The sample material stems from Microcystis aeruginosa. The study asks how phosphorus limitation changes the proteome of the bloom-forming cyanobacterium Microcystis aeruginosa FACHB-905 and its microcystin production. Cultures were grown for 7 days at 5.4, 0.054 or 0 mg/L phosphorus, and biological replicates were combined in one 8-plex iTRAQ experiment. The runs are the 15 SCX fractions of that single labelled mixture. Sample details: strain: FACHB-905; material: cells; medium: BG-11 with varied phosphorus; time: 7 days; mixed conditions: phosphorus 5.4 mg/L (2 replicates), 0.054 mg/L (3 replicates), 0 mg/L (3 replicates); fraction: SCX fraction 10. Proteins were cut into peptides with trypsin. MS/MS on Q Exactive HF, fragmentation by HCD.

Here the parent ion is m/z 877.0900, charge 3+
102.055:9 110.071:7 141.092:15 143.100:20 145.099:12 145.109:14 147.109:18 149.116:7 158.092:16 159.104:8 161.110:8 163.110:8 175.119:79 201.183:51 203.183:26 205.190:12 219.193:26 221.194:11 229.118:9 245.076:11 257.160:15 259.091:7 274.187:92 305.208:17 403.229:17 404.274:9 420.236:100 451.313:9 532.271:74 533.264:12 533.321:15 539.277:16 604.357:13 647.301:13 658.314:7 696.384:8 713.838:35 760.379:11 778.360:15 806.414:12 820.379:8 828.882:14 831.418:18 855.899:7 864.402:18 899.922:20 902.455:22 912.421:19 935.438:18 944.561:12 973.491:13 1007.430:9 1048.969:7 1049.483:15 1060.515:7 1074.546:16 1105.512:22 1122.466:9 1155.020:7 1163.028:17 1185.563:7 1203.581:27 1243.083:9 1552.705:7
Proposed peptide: [iTRAQ8plex]-DIASDRDFSDETAAAIDEEVR
Chance of being right: 99%
Elemental formula: C102[13C]7H173N30[15N]O44 | Error: +0.9 ppm | Share of listed intensity explained: 66% | Bonds covered: 16 of 20 | Protein's organism: Microcystis aeruginosa | Neutral mass: 2628.248 Da | Order not shown by the fragments: S4-D5, R6-D7, F8-D10
Annotated peaks: 102.06 Imm-E, 158.09 y1-NH3+, 175.12 y1+, 229.12 int. ID, 245.08 int. DE, 257.16 y2-NH3+, 259.09 int. EE, 274.19 y2+, 403.23 y3+, 420.24 b1+, 532.27 y4+, 533.32 b2+, 539.28 b7++, 604.36 b3+, 647.30 y5+, 713.84 b10++, 760.38 y6+, 778.36 b11++, 806.41 b5+, 828.88 b12++, 831.42 y7+, 864.40 b13++, 899.92 b14++, 902.46 y8+, 912.42 y16++, 935.44 b15++, 973.49 y9+, 1048.97 y19++, 1060.52 b7-NH3+, 1074.55 y10+, 1105.51 y20++, 1185.56 y11-H2O+, 1203.58 y11+, 1552.71 y14+